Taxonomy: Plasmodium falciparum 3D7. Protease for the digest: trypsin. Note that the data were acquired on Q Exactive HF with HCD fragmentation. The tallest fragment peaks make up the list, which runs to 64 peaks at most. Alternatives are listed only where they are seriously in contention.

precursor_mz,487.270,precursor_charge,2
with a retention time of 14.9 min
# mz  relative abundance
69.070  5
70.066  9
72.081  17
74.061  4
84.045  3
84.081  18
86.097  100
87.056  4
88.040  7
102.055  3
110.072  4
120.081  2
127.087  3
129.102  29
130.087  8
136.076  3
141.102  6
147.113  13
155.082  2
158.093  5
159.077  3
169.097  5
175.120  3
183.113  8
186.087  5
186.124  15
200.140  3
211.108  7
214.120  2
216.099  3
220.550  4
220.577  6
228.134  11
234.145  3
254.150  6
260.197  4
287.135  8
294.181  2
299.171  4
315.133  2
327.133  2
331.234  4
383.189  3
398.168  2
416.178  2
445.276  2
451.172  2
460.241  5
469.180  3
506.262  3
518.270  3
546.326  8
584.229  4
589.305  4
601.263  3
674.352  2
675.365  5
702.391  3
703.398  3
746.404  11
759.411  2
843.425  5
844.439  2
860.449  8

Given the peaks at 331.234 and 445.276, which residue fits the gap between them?
Subtraction gives 114.042, which matches the residue mass of asparagine (N) (114.043).

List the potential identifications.
INAETNAIK
Est. probability: 0.99

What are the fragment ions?
147.113: y1, 260.197: y2, 331.234: y3, 445.276: y4, 546.326: y5, 675.365: y6, 746.404: y7, 860.449: y8, 228.134: b2, 299.171: b3, 129.102: y1-H2O, 130.087: y1-NH3, 843.425: y8-NH3, 211.108: b2-NH3, 200.140: a2, 158.093: int(NA-CO), 186.087: int(NA), 216.099: int(TN), 287.135: int(TNA), 416.178: int(NAET), 74.061: immonium T, 84.045: immonium E-H2O, 84.081: immonium K-NH3, 86.097: immonium L/I, 87.056: immonium N, 102.055: immonium E

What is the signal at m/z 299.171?
The ion b3 gives the peak at m/z 299.171; it corresponds to the first 3 residues (INA), charge 1+.

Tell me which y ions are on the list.
y1, y2, y3, y4, y5, y6, y7 and y8.

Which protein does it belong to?
Vacuolar protein sorting-associated protein 46, putative (PF3D7_0906100, Q8I388), residues 105 to 113.